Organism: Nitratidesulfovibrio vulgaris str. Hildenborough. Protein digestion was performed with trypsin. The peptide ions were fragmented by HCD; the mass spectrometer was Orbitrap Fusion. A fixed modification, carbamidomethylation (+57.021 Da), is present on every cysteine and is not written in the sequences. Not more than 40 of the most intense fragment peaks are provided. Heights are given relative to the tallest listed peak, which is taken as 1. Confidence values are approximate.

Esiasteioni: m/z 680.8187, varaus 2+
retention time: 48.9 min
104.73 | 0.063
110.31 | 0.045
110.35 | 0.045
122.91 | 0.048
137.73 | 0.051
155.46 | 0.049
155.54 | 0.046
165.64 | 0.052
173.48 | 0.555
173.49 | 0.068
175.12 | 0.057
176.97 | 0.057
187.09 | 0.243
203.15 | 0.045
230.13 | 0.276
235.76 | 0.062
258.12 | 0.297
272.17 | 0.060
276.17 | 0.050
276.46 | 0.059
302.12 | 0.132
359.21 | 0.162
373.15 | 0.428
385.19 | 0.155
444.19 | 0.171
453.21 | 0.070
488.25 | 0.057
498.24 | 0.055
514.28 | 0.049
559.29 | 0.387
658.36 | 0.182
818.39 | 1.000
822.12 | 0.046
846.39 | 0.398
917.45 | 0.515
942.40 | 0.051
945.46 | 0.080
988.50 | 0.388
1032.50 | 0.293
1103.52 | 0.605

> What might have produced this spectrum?
AWDAVCVAESPR
Conf.: 99%

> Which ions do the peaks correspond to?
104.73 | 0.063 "unknown"
110.31 | 0.045 "unknown"
110.35 | 0.045 "unknown"
122.91 | 0.048 "unknown"
137.73 | 0.051 "unknown"
155.46 | 0.049 "unknown"
155.54 | 0.046 "unknown"
165.64 | 0.052 "unknown"
173.48 | 0.555 "unknown"
173.49 | 0.068 "unknown"
175.12 | 0.057 "y1"
176.97 | 0.057 "unknown"
187.09 | 0.243 "unknown"
203.15 | 0.045 "unknown"
230.13 | 0.276 "a2"
235.76 | 0.062 "unknown"
258.12 | 0.297 "b2"
272.17 | 0.060 "y2"
276.17 | 0.050 "unknown"
276.46 | 0.059 "unknown"
302.12 | 0.132 "internal WD"
359.21 | 0.162 "y3"
373.15 | 0.428 "b3"
385.19 | 0.155 "unknown"
444.19 | 0.171 "b4"
453.21 | 0.070 "unknown"
488.25 | 0.057 "y4"
498.24 | 0.055 "unknown"
514.28 | 0.049 "unknown"
559.29 | 0.387 "y5"
658.36 | 0.182 "y6"
818.39 | 1.000 "y7"
822.12 | 0.046 "unknown"
846.39 | 0.398 "unknown"
917.45 | 0.515 "y8"
942.40 | 0.051 "unknown"
945.46 | 0.080 "unknown"
988.50 | 0.388 "y9"
1032.50 | 0.293 "unknown"
1103.52 | 0.605 "y10"
Apparently also in the isolation window: VDISVSNMTHTR (2+, m/z 680.34): 276.17 -> y2, 514.28 -> y4, 846.39 -> y7, 945.46 -> y8, 1032.50 -> y9